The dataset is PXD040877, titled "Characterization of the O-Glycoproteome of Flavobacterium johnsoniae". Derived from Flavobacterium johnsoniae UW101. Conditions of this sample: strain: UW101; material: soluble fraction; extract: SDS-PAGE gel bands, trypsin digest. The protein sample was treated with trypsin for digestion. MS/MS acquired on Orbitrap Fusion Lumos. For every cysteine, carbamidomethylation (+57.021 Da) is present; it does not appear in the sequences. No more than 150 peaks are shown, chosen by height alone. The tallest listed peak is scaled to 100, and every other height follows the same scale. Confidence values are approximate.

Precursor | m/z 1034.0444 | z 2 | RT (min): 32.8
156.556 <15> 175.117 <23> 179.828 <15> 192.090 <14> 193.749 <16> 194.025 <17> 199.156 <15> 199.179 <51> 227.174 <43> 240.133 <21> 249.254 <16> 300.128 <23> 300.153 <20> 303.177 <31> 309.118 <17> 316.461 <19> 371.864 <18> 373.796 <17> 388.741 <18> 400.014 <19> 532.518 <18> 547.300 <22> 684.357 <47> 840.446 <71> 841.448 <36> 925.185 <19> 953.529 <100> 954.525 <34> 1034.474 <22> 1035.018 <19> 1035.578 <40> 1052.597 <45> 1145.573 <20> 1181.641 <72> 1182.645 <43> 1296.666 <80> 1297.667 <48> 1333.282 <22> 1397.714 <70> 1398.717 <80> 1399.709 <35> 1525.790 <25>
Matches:
1. ILADEKTDEVLGVHMIGAR [secure]
Mods: none
Chemical formula: C89H151N25O29S
Calculated mass: 2066.0830 Da
Precursor error: -4.2 ppm
Share of listed intensity explained: 68%
Backbone bonds with an ion: 11 of 18
Neutral mass: 2066.074 Da
Fragment assignments: [(953.529, "y9"), (1398.717, "y13 isotope"), (1296.666, "y12"), (1181.641, "y11"), (840.446, "y8"), (1397.714, "y13"), (199.179, "a2"), (1297.667, "y12 isotope"), (684.357, "y6"), (1052.597, "y10"), (1182.645, "y11 isotope"), (227.174, "b2"), (841.448, "y8 isotope"), (1399.709, "y13 2nd isotope"), (954.525, "y9 isotope"), (303.177, "y3"), (175.117, "y1"), (547.300, "y5"), (300.153, "int LAD")]